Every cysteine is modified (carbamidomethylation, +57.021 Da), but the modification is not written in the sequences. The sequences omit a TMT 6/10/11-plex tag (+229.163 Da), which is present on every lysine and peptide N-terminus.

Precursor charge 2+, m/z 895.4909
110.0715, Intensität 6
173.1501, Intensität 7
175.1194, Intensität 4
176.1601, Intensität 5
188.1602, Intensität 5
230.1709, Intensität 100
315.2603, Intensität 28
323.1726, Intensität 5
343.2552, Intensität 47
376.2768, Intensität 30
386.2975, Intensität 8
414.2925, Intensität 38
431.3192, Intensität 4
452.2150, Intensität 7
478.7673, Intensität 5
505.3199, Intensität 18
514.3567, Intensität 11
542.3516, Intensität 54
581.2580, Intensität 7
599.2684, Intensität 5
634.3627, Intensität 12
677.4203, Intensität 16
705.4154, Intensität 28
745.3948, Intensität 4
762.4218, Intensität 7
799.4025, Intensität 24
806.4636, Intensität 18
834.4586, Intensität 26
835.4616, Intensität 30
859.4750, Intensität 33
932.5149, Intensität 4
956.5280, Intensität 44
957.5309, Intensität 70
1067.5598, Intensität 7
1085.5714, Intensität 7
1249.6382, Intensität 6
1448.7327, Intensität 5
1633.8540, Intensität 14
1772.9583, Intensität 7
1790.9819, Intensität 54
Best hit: LAQYEPPQEEK (0.99)
Modified residues: only the fixed ones
Intensity explained: 69%
Taxon: Homo sapiens
Measured neutral mass: 1788.967 Da
Fragment ions:
- 230.17: cleaved tag
- 315.26: a1
- 323.17: int PPQ
- 343.26: b1
- 376.28: y1
- 386.30: a2
- 414.29: b2
- 452.22: int EPPQ
- 478.77: y6++
- 505.32: y2
- 514.36: a3
- 542.35: b3
- 581.26: int PPQEE
- 634.36: y3
- 677.42: a4
- 705.42: b4
- 745.39: y4-NH3
- 762.42: y4
- 806.46: a5
- 834.46: b5
- 859.48: y5
- 956.53: y6
- 1067.56: y7-H2O
- 1085.57: y7

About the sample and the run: This one is from Homo sapiens. The sample: strain: iPSC line with NKX2-1 GFP and SFTPC tdTomato reporters; material: iPSC-derived alveolar epithelial type 2 cells; genotype: doxycycline-inducible KRAS G12D in AAVS1; extract: whole proteome; tmt mix: doxycycline vs vehicle. The peptides come from proteins digested with trypsin. Spectra from Q Exactive HF-X. Fragment m/z values are singly charged equivalents where a charge could be assigned, and as recorded otherwise.